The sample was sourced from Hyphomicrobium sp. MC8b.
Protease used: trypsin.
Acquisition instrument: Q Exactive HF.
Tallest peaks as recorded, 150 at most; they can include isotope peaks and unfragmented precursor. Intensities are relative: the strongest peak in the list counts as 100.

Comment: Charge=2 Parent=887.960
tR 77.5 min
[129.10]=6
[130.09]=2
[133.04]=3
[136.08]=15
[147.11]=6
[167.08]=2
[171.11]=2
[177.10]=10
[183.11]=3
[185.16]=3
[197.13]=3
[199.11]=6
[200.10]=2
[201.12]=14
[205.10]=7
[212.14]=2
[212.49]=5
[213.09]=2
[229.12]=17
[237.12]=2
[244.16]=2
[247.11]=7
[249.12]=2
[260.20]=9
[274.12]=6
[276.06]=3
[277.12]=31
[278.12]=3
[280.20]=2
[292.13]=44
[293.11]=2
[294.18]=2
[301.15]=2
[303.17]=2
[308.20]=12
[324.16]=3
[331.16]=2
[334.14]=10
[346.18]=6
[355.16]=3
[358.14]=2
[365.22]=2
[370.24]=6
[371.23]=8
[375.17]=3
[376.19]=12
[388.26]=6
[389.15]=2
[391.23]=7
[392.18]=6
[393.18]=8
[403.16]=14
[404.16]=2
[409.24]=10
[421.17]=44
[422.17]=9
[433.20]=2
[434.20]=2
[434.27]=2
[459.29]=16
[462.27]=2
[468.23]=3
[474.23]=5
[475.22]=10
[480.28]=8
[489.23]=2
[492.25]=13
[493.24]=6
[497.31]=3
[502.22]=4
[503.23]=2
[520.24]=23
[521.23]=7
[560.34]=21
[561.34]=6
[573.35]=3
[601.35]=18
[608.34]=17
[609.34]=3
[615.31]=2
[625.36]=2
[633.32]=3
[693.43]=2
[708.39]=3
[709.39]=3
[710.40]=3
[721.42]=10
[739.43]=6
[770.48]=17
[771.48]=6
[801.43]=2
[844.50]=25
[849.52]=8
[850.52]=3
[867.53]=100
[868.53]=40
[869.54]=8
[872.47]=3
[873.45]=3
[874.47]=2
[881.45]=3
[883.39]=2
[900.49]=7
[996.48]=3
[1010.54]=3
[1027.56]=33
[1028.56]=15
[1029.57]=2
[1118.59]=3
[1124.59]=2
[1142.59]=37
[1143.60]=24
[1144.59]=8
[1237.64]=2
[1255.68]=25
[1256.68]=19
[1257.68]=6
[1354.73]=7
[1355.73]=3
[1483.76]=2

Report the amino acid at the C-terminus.
Residue: lysine (K).

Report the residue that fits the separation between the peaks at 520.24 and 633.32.
The step is 113.08; leucine or isoleucine (L/I) has residue mass 113.08 and matches it.

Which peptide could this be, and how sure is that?
SGFEVIDC[+57.0215]PPLTAQLK
Match probability: 99%

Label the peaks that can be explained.
y(1)-18 129.10; y(1)-17 130.09; immonium C(cam) 133.04; y(1) 147.11; int GF-28 177.10; int AQ 200.10; int EV-28 201.12; int GF 205.10; int EV 229.12; int FE-28 249.12; y(2) 260.20; b(3)-18 274.12; int DC[+57.0215] 276.06; int FE 277.12; int FE iso1 278.12; b(3) 292.13; int TAQ 301.15; int PPL 308.20; int GFE 334.14; y(3)-18 370.24; y(3)-17 371.23; y(3) 388.26; int IDC[+57.0215] 389.15; a(4) 393.18; b(4)-18 403.16; b(4)-18 iso1 404.16; b(4) 421.17; b(4) iso1 422.17; y(8)^2 434.27; y(4) 459.29; int C[+57.0215]PPL 468.23; int PPLTA 480.28; a(5) 492.25; b(5) 520.24; y(5) 560.34; y(5) iso1 561.34; int PPLTAQ 608.34; int PPLTAQ iso1 609.34; b(6)-18 615.31; b(6) 633.32; y(7) 770.48; y(7) iso1 771.48; y(8)-18 849.52; y(8)-18 iso1 850.52; y(8) 867.53; y(8) iso1 868.53; y(8) iso2 869.54; y(9)-17 1010.54; y(9) 1027.56; y(9) iso1 1028.56; y(9) iso2 1029.57; y(10)-18 1124.59; y(10) 1142.59; y(10) iso1 1143.60; y(11) 1255.68; y(11) iso1 1256.68; y(11) iso2 1257.68; y(12) 1354.73; y(12) iso1 1355.73